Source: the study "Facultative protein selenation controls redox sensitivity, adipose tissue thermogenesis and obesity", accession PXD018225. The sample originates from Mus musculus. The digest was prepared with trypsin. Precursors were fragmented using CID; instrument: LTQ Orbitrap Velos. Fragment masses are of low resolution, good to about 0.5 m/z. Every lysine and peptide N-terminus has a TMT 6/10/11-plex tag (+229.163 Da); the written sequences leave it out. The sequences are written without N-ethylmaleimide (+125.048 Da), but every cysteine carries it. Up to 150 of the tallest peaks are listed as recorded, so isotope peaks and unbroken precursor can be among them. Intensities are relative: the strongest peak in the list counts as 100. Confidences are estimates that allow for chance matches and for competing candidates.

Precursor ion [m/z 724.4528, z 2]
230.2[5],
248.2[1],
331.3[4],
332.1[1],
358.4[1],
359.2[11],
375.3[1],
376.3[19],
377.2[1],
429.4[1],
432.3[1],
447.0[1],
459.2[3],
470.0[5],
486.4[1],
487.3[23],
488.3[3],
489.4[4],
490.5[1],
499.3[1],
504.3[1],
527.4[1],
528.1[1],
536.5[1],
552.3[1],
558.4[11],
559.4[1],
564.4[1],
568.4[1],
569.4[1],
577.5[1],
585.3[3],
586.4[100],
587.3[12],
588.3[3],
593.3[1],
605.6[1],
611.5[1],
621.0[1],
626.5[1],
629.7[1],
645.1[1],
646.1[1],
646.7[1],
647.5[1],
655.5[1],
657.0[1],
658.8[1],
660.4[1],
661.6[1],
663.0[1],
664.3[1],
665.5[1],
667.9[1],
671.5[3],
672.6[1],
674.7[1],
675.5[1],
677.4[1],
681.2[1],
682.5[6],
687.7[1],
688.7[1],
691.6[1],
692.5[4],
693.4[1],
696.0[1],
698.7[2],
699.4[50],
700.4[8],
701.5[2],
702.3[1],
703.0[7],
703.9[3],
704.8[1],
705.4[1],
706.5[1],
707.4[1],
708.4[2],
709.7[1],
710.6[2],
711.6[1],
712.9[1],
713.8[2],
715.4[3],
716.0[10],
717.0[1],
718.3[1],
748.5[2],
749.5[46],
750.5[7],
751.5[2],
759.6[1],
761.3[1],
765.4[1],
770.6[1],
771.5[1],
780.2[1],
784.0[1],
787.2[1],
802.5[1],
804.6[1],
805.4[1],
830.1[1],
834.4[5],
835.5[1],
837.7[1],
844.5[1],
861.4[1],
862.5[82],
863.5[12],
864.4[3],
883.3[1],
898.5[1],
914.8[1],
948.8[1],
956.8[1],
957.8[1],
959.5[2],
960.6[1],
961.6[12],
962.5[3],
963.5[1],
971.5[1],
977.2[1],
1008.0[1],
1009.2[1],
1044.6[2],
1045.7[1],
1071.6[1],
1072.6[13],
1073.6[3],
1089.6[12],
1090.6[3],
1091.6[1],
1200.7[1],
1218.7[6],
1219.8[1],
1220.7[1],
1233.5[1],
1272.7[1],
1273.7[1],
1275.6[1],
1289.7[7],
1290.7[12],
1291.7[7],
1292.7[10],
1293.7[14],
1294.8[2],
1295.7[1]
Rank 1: EQVIYPLK (confident, 99%)
Mods: only the fixed ones
Chemical formula: C63[13C]8H116N12[15N]2O17
Precursor mass error: +4.0 ppm
Bonds covered: 6 of 7
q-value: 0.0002
Source protein: Lysosomal cobalamin transporter ABCD4 (Abcd4, O89016)
Location: 472-479
Observed mass: 1446.891 Da
Residues whose order the peaks leave open: V3-I4
Identified fragments: a1+ at 331.3 | b1+ at 359.2 | y1+ at 376.3 | y1+ iso1 at 377.2 | a2+ at 459.2 | b2+ at 487.3 | b2+ iso1 at 488.3 | y2+ at 489.4 | y2+ iso1 at 490.5 | a3+ at 558.4 | y3+ at 586.4 | y3+ iso1 at 587.3 | a4+ at 671.5 | b4-NH3+ at 682.5 | b4+ at 699.4 | b4+ iso1 at 700.4 | precursor-H2O++ at 715.4 | y4+ at 749.5 | y4+ iso1 at 750.5 | a5+ at 834.4 | y5+ or b5+ at 862.5 | b6+ at 959.5 | b6+ iso1 at 960.6 | y6+ at 961.6 | y6+ iso1 at 962.5 | b7+ at 1072.6 | b7+ iso1 at 1073.6 | y7+ at 1089.6 | y7+ iso1 at 1090.6